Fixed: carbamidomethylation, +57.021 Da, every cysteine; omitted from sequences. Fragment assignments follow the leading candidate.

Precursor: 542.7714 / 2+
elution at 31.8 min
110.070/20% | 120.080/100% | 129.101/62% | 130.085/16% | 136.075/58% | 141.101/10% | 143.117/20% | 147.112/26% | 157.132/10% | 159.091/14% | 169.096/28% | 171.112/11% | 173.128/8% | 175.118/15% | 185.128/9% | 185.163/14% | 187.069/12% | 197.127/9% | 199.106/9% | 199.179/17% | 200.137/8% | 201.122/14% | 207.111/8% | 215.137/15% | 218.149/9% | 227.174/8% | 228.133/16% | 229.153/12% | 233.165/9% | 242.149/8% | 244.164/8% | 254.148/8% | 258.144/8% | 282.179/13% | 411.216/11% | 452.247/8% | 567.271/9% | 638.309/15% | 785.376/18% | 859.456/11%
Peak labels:
147.112,y(1)
218.149,y(2)
452.247,y(4)
567.271,y(5)
638.309,y(6)
785.376,y(7)
187.069,b(2)
129.101,y(1)-H2O
130.085,y(1)-NH3
200.137,y(2)-H2O
201.122,y(2)-NH3
143.117,GI-CO internal
171.112,GI internal
120.080,immonium F
136.075,immonium Y
Sequence: EGIFADYAAK, probability 99%
Mods: none; Monoisotopic mass: 1083.5237 Da; Precursor mass error: +4.2 ppm; Backbone bonds with an ion: 7 of 9; Neutral mass: 1083.528 Da

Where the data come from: Ex vivo fecal microbiota cultured with drugs; proteins trypsin-digested; label-free nanoLC-MS/MS on C18 tip column, 1 h gradient, Orbitrap Exploris 480, DDA top-15 HCD. The sample: organism: human gut metagenome; material: feces (ex vivo cultured gut microbiota). For digestion, trypsin was used. Spectra were recorded on Orbitrap Exploris 480 using HCD fragmentation.